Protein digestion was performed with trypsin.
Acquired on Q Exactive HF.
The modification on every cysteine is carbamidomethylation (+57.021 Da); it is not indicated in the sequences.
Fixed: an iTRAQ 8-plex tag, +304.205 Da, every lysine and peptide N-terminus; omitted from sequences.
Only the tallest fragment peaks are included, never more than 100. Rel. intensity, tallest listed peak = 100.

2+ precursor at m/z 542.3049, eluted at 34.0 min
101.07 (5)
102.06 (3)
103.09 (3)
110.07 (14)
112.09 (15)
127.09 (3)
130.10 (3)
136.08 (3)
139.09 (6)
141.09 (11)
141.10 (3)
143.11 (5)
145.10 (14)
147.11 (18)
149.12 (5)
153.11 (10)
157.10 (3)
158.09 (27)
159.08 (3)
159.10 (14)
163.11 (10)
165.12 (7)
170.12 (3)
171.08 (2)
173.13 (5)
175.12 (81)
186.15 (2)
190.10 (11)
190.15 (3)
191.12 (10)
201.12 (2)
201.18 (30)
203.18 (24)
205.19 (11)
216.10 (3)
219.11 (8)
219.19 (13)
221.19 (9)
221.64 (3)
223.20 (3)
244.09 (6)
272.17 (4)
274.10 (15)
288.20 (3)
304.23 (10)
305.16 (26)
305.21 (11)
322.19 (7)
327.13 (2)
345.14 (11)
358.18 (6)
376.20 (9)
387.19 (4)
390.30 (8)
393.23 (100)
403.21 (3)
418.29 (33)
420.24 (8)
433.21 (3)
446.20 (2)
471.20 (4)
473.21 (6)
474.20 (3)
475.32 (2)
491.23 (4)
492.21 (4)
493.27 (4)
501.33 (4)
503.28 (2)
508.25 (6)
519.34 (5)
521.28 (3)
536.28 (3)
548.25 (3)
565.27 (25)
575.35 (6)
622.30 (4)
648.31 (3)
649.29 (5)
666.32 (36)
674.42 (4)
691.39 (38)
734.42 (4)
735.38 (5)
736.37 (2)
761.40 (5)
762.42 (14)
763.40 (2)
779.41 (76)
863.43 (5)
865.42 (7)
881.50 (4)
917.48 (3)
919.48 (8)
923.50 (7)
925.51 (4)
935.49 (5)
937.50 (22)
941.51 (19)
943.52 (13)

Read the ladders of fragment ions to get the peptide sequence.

The precursor at m/z 542.3049 with charge 2+ has a neutral mass of 1082.595 Da.

y-ion ladder, read starting at the C-terminus, from H2O plus a proton (19.018):
y1 175.12: +156.10 = R
y2 322.19: +147.07 = F
y3 393.23: +71.04 = A
y4 508.25: +115.02 = D
y5 565.27: +57.02 = G
y6 666.32: +101.05 = T
Spacing between the final y ion and MH+: 417.28 = L/I with the terminal +304.21

b series, read from the N-terminus, starting from a proton (1.007):
b1 418.29: +417.28 = L/I with the terminal +304.21
b2 519.34: +101.05 = T
b4 691.39: +172.05 = possibly D + G (order not shown)
b5 762.42: +71.03 = A
Delta mass, final b ion to full peptide (MH+ minus water): 303.17 = possibly F + R (order not shown)

With a calculated mass of 1082.603 Da, LTGDAFR is the matched peptide. Note that the steps do not separate L from I.

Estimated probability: 99%
Identified fragments:
- y1, 175.12
- y2, 322.19
- y3, 393.23
- y4, 508.25
- y5, 565.27
- y6, 666.32
- b1, 418.29
- b2, 519.34
- b4, 691.39
- b5, 762.42
- y1-NH3, 158.09
- y2-NH3, 305.16
- y3-NH3, 376.20
- y4-NH3, 491.23
- y5-NH3, 548.25
- y6-H2O, 648.31
- y6-NH3, 649.29
- b2-H2O, 501.33
- a1, 390.30
- TG internal, 159.08
- AF-CO internal, 191.12
- AF internal, 219.11
- GDA internal, 244.09
- TGD internal, 274.10
- Imm-R-NH3, 112.09
- whole tag, 305.21